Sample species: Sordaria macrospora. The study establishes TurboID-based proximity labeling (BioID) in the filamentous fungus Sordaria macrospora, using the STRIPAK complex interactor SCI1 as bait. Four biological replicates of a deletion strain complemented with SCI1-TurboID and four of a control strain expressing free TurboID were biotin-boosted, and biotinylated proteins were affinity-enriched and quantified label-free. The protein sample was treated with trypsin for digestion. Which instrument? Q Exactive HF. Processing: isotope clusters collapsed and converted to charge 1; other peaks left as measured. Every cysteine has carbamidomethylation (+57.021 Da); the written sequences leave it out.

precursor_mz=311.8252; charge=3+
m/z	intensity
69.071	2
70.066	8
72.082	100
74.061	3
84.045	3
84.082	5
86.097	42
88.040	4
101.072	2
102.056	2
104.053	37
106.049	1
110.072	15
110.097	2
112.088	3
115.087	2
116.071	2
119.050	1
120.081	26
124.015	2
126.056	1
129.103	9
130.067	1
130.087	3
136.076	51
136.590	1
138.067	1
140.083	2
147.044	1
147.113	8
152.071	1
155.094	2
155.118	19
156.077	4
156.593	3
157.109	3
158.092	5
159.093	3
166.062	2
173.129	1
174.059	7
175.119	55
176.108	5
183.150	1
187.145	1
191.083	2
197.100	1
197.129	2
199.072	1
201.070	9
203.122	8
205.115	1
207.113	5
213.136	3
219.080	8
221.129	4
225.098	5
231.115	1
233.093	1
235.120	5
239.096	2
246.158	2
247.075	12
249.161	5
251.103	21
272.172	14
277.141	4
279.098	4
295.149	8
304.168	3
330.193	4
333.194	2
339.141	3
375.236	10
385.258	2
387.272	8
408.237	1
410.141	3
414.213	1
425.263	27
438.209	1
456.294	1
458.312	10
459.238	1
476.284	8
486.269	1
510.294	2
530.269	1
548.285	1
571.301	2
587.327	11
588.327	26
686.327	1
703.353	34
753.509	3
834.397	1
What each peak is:
mz,ion
72.08,imm V
86.10,imm L/I
88.04,imm D
104.05,imm M
110.07,imm H
112.09,imm R-NH3
136.08,imm Y
156.59,y2++
157.11,y1-H2O+
158.09,y1-NH3+
175.12,y1+
203.12,a2+
213.14,y3++
219.08,int. MD-CO
231.12,b2+
235.12,y5+++
247.08,int. MD
251.10,int. DY-CO
279.10,int. DY
295.15,y2-NH3+
408.24,y3-NH3+
410.14,int. MDY
414.21,int. YIH
425.26,y3+
571.30,y4-NH3+
588.33,y4+
686.33,y5-NH3+
703.35,y5+
834.40,y6+
Possible peptides: {"VMDYIHR": "99%"}
Elemental formula: C41H64N12O11S; Matched intensity: 65%; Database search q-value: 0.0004; Neutral mass: 932.454 Da; Residues the ladder does not order: none